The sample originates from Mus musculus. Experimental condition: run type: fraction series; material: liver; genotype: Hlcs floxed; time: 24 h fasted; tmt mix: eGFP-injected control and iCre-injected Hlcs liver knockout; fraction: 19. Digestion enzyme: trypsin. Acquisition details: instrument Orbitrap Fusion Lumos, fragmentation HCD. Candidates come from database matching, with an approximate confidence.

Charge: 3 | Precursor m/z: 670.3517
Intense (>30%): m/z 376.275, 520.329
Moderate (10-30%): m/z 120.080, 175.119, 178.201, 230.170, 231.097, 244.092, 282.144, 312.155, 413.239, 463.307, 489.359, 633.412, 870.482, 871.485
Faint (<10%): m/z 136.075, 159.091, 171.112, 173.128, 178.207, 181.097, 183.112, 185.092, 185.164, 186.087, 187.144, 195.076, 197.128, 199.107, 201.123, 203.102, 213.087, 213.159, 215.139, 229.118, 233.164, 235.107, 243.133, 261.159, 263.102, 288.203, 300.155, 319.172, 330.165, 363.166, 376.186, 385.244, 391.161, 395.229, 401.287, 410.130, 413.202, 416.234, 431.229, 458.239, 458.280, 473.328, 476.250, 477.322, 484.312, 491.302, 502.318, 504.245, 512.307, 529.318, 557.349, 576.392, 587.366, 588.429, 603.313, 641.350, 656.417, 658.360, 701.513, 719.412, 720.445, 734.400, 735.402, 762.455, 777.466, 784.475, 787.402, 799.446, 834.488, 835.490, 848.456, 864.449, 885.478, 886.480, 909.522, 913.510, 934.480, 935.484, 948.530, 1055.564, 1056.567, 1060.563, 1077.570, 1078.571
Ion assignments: 120.080: F immonium | 230.170: tag ion | 244.092: b3 | 312.155: internal-VTE-H2O | 330.165: internal-VTE | 363.166: a4 | 376.186: internal-DFL | 376.275: y1 | 391.161: b4 | 463.307: y2 | 476.250: a5 | 502.318: y3-H2O | 504.245: b5 | 520.329: y3 | 603.313: b6 | 633.412: y4 | 720.445: y5 | 777.466: y6 | 834.488: y7 | 835.490: y7 13C | 948.530: y8 | 1077.570: y9 | 1078.571: y9 13C
Likeliest peptide: GADFLVTEVENGGSLGSK[+229.1629]
Chance of being right: 99%
Modified residues: a TMT 6/10/11-plex tag on K18 | Theoretical neutral mass: 2008.0316 Da | Precursor mass error: +0.8 ppm | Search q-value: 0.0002 | Observed mass: 2008.033 Da